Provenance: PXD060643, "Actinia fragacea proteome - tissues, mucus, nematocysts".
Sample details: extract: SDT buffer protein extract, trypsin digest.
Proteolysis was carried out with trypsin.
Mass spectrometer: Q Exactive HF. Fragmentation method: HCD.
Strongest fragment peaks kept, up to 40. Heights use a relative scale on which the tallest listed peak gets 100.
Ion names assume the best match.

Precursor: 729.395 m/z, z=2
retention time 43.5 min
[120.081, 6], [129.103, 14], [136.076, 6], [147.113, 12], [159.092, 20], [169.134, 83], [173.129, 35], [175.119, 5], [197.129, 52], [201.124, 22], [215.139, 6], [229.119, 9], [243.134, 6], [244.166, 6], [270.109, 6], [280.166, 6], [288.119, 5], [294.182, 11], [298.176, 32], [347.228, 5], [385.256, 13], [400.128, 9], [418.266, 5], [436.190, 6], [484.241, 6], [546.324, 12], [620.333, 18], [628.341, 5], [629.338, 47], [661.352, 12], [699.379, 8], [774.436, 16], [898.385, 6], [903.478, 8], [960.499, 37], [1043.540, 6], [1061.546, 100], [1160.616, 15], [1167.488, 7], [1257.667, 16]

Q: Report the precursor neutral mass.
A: Mass (neutral) 1456.775 Da, computed as (m/z − 1.00728) × 2.

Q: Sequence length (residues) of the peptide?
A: Its length is 14 residues.

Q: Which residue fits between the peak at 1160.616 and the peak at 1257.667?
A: The observed gap, 97.051, agrees with the residue mass of proline (P), 97.053.

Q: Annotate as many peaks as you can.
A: 147.113 y1, 347.228 y3, 418.266 y4, 546.324 y5, 661.352 y6, 774.436 y7, 903.478 y8, 960.499 y9, 1061.546 y10, 1160.616 y11, 1257.667 y12, 629.338 y12++, 201.124 b2, 298.176 b3, 129.103 y1-H2O, 1043.540 y10-H2O, 620.333 y12-H2O++, 280.166 b3-H2O, 173.129 a2, 169.134 internal PV-CO, 197.129 internal PV, 215.139 internal EL-CO, 229.119 internal LD, 243.134 internal EL, 270.109 internal TGE-H2O, 288.119 internal TGE, 484.241 internal PVTGE

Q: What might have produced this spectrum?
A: SLPVTGELDQATVK
Match confidence: 99%

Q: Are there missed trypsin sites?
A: No, none.

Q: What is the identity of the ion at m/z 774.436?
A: m/z 774.436 is due to y7, that is, the last 7 residues (LDQATVK), charge 1+.

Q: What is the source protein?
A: 50 kDa hatching enzyme-like (LOC116286565, A0A6P8GZR6, Actinia tenebrosa), residues 56 to 69 (shared; other genes: 1).